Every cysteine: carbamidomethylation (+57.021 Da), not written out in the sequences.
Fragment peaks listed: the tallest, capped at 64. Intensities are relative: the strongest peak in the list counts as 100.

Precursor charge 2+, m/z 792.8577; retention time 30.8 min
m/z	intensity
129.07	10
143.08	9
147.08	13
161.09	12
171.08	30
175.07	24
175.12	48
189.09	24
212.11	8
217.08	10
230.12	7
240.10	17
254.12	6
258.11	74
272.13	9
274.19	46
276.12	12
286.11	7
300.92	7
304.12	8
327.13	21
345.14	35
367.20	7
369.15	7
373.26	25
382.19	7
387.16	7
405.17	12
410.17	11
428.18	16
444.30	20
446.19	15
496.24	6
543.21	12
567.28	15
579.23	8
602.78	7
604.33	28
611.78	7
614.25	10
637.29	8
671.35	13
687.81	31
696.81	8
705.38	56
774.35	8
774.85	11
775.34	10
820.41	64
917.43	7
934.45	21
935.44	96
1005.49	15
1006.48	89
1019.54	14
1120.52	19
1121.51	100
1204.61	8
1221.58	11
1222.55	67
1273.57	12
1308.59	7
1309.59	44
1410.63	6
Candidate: SSTSTDAN[+0.9840]DTCAVVR - 95%
Chemical formula: C60H101N19O29S
Theoretical neutral mass: 1583.6733 Da
Explained intensity: 72%
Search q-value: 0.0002
Taxon: Carnobacterium divergens
Precursor neutral mass: 1583.701 Da
Residues the ladder does not order: none
Labelled peaks: 175.12 = y1, 274.19 = y2, 373.26 = y3, 444.30 = y4, 604.33 = y5, 705.38 = y6, 820.41 = y7, 935.44 = y8, 1006.48 = y9, 1121.51 = y10, 1222.55 = y11, 611.78 = y11(2+), 1309.59 = y12, 1410.63 = y13, 175.07 = b2, 276.12 = b3, 579.23 = b6, 917.43 = y8-H2O, 602.78 = y11-H2O(2+), 696.81 = y13-H2O(2+), 258.11 = b3-H2O, 345.14 = b4-H2O, 446.19 = b5-H2O, 147.08 = a2, 161.09 = internal ST-CO, 171.08 = internal ST-H2O, 189.09 = internal ST, 217.08 = internal TD, 286.11 = internal STD-H2O, 304.12 = internal STD, 405.17 = internal TSTD

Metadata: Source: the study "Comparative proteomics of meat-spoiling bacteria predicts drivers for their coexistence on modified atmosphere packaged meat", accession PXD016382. The sample: material: bacterial cells; medium: meat simulation medium; time: exponential growth phase. Protease used: trypsin. Mass spectrometer: Q Exactive HF-X. Fragmentation method: HCD.